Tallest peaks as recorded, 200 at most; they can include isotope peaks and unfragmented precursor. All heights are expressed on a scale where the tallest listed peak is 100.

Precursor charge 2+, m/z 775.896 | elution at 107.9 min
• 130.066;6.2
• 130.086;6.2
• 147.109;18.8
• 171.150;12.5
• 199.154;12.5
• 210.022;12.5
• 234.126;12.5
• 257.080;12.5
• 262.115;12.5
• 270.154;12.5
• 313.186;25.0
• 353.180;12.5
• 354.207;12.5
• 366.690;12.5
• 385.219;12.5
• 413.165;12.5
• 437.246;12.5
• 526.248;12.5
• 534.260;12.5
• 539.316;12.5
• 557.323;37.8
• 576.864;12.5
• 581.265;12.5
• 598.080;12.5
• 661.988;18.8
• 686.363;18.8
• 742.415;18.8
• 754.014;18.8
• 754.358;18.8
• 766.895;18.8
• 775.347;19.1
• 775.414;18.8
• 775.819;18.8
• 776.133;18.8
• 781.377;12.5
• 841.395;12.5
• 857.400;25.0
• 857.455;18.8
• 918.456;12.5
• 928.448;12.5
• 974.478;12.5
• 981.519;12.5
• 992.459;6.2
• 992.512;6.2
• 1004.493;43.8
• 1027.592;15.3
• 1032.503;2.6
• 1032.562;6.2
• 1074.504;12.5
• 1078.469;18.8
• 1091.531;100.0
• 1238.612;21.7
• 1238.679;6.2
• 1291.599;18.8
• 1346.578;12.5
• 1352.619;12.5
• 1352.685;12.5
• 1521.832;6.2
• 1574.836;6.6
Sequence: VVNFSFDGQPAELK
Confidence in the match: 90%
Other contenders: n/a
Modified residues: none
Backbone bonds with an ion: 7 of 13
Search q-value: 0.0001
From protein: Aconitate hydratase 3, mitochondrial (ACO3, Q9SIB9)
Residues: 508-521
Protein's organism: Arabidopsis thaliana
Observed mass: 1549.777 Da
Order not fixed by the main ion series: V1-N3, F4-S5, G8-Q9, A11-E12, L13-K14
Explained peaks: 130.086 is y1-NH3; 171.150 is a2; 313.186 is b3; 539.316 is y5-H2O; 557.323 is y5; 742.415 is y7; 766.895 is p-H2O^2; 857.455 is y8; 1004.493 is y9; 1074.504 is b10-NH3; 1091.531 is b10; 1238.612 is y11; 1291.599 is b12

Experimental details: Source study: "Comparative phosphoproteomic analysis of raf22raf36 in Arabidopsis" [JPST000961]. Species sampled: Arabidopsis thaliana. Digestion of the proteins employed trypsin. The instrument used was TripleTOF 5600.